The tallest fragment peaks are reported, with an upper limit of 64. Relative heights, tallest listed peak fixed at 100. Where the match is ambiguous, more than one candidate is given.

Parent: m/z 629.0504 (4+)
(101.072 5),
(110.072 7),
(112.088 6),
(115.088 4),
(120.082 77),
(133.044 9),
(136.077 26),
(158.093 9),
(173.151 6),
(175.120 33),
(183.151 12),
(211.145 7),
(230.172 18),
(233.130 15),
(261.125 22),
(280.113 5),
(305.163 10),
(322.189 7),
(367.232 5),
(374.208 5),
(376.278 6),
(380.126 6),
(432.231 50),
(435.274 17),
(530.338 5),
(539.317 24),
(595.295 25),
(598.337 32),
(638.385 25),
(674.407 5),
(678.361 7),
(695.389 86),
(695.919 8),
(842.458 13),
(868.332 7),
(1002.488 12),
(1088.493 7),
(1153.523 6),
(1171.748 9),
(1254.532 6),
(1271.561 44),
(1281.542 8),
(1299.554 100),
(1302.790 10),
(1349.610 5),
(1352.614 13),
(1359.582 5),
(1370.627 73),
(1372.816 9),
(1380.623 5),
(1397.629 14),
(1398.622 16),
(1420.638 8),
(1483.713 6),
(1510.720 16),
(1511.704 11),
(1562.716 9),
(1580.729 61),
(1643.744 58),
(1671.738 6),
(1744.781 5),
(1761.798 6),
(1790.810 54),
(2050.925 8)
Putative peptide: no confident match
Measured neutral mass: 2512.172 Da

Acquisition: organism=Cupriavidus necator H16. Sample conditions: strain: H16; material: cells. Proteolysis: trypsin. The mass spectrometer was Q Exactive. Multiply charged fragments may be listed at their singly charged m/z, since the data were charge-deconvoluted.